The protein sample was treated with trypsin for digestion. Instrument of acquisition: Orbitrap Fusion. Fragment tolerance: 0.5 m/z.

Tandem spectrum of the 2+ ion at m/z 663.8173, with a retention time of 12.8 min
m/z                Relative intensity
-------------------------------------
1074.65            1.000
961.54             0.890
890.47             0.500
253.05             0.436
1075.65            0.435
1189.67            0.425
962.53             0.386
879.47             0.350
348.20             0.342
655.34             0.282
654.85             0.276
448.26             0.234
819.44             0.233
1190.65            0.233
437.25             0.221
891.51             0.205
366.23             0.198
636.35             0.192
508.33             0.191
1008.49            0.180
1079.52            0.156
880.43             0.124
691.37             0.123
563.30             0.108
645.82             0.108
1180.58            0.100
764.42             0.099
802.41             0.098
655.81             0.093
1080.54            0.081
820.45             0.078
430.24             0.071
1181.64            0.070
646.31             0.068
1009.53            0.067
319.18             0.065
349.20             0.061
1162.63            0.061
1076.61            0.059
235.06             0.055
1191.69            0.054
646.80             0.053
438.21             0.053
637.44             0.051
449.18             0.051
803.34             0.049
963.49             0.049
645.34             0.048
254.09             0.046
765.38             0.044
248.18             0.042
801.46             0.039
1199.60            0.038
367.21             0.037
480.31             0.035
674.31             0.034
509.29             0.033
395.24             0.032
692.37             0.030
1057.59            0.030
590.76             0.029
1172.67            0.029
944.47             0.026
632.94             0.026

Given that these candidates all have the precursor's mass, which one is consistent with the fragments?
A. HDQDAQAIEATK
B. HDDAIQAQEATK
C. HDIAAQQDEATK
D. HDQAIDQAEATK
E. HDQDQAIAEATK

Answer: C (HDIAAQQDEATK).

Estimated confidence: 99%
Peak identities: 235.06 (b2-H2O) | 248.18 (y2) | 253.05 (b2) | 319.18 (y3) | 348.20 (b3-H2O) | 366.23 (b3) | 367.21 (b3 iso1) | 430.24 (y4-H2O) | 437.25 (b4) | 438.21 (b4 iso1) | 448.26 (y4) | 449.18 (y4 iso1) | 480.31 (a5) | 508.33 (b5) | 509.29 (b5 iso1) | 563.30 (y5) | 636.35 (b6) | 637.44 (b6 iso1) | 654.85 (precursor-H2O++) | 674.31 (y6-NH3) | 691.37 (y6) | 692.37 (y6 iso1) | 764.42 (b7) | 765.38 (b7 iso1) | 801.46 (y7-H2O) | 802.41 (y7-NH3) | 803.34 (y7-NH3 iso1) | 819.44 (y7) | 820.45 (y7 iso1) | 879.47 (b8) | 880.43 (b8 iso1) | 890.47 (y8) | 891.51 (y8 iso1) | 944.47 (y9-NH3) | 961.54 (y9) | 962.53 (y9 iso1) | 1008.49 (b9) | 1009.53 (b9 iso1) | 1057.59 (y10-NH3) | 1074.65 (y10) | 1075.65 (y10 iso1) | 1079.52 (b10) | 1080.54 (b10 iso1) | 1162.63 (b11-H2O) | 1172.67 (y11-NH3) | 1180.58 (b11) | 1181.64 (b11 iso1) | 1189.67 (y11) | 1190.65 (y11 iso1)